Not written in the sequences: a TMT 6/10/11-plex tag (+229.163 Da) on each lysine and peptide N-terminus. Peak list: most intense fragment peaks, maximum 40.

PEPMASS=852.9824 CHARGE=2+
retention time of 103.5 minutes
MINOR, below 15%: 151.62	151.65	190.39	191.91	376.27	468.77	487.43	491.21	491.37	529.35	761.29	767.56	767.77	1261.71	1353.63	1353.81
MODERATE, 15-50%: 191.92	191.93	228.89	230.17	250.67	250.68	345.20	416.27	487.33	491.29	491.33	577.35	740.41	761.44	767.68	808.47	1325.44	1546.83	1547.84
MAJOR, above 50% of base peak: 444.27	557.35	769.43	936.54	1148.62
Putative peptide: DVLPDPVYNSK
Confidence: 0.99
Elemental formula: C72[13C]8H127N15[15N]2O23; Share of listed intensity explained: 55%; Bonds covered: 7 of 10; From protein: Small ribosomal subunit protein uS7 (rpsG, A0A0E3CQ75); Protein positions: 11-21; Species: Lacticaseibacillus rhamnosus
What each peak is:
376.27  y1+
577.35  y3+
740.41  y4+
936.54  y6+
468.77  y6++
1148.62  y8+
1261.71  y9+
345.20  b1+
444.27  b2+
557.35  b3+
769.43  b5+
416.27  a2+
529.35  a3+
230.17  cleaved tag

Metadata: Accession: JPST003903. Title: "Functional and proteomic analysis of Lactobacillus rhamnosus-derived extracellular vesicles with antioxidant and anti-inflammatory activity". Taxon: Lacticaseibacillus rhamnosus. Protein cleavage by trypsin. The peptide ions were fragmented by HCD.